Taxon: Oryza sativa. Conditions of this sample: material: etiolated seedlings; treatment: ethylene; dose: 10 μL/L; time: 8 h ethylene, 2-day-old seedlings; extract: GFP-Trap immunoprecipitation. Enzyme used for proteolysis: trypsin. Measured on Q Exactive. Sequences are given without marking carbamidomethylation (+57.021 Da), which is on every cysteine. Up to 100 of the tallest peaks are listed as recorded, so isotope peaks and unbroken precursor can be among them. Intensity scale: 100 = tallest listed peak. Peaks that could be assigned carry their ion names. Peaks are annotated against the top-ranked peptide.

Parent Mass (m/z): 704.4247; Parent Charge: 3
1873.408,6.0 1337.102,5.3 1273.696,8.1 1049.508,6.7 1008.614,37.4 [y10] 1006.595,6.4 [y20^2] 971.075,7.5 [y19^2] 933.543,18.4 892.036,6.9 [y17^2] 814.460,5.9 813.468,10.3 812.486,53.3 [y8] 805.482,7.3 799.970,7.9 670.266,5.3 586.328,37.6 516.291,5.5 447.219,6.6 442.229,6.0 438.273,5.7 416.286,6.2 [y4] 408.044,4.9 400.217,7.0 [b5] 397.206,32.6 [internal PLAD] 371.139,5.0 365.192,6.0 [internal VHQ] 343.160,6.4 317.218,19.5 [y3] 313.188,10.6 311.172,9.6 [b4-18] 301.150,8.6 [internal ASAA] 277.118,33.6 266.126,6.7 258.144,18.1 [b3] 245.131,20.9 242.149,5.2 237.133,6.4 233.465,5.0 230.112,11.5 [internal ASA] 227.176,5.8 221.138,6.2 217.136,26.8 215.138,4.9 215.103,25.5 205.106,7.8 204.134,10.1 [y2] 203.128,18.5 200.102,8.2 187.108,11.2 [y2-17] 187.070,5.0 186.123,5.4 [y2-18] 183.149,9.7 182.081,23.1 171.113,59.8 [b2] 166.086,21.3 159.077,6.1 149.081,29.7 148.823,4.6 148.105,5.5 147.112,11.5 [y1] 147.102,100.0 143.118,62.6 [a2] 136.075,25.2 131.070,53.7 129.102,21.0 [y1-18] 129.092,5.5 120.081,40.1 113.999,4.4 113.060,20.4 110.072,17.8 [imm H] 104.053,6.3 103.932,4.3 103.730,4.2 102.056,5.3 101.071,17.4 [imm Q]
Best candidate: VASAALLLVHQPVPLADVLGK [firm, 99%]
Formula: C98H167N25O26
Monoisotopic mass: 2110.2514 Da
Intensity explained: 38%
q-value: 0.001
Observed mass: 2110.252 Da
Residues whose order the peaks leave open: L6-Q11, P12-V13, P14-D17